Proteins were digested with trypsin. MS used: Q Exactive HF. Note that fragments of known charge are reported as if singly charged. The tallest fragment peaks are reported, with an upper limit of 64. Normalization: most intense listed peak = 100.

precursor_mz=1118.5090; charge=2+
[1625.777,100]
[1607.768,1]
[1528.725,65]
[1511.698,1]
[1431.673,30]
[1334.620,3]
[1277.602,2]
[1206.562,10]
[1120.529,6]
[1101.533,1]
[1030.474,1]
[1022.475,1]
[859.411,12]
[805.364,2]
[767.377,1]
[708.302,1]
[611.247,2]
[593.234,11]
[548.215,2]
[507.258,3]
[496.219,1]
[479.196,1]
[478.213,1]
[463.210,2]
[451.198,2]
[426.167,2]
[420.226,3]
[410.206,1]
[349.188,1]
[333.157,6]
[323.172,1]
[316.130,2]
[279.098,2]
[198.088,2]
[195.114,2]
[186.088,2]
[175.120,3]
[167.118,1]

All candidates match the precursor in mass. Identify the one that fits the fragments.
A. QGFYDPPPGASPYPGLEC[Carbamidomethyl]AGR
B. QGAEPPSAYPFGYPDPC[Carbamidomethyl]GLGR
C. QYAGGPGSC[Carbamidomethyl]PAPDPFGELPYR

A
The b and y ions that match come to 16 for A, 2 for B and 1 for C.

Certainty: 99%
Peak identities:
m/z 167.118: int. PP-CO
m/z 175.120: y(1)
m/z 186.088: b(2)
m/z 195.114: int. PP
m/z 279.098: int. YD
m/z 316.130: b(3)-NH3
m/z 323.172: int. PPGA
m/z 333.157: b(3)
m/z 349.188: int. PPPG
m/z 410.206: int. PPGAS
m/z 420.226: int. PPPGA
m/z 426.167: int. FYD
m/z 463.210: y(4)
m/z 478.213: b(4)-H2O
m/z 479.196: b(4)-NH3
m/z 496.219: b(4)
m/z 507.258: int. PPPGAS
m/z 593.234: b(5)-H2O
m/z 611.247: b(5)
m/z 708.302: b(6)
m/z 859.411: y(8)
m/z 1022.475: y(9)
m/z 1030.474: b(10)
m/z 1206.562: y(11)
m/z 1277.602: y(12)
m/z 1334.620: y(13)
m/z 1431.673: y(14)
m/z 1511.698: y(15)-NH3
m/z 1528.725: y(15)
m/z 1607.768: y(16)-H2O
m/z 1625.777: y(16)